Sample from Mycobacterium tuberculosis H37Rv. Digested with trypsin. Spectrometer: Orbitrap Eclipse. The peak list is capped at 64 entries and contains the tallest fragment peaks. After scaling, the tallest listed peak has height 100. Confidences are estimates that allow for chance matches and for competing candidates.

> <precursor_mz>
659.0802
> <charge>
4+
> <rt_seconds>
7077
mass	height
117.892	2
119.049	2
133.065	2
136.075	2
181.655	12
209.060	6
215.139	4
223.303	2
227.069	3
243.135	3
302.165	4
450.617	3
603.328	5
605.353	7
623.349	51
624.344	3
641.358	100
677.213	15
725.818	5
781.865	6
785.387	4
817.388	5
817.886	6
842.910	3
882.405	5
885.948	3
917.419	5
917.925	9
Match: LTILEVMAEAIDRPDEM[Oxidation]SPYAPR
Est. probability: 0.60
Neutral mass: 2632.292 Da
Peak assignments: immonium Y = 136.075 | b2 = 215.139 | y5²⁺ = 302.165 | y5 = 603.328 | y13²⁺ = 781.865 | y14-CH4SO²⁺ = 785.387 | y14²⁺ = 817.388 | y14²⁺ 13C = 817.886 | y16²⁺ = 917.419 | y16²⁺ 13C = 917.925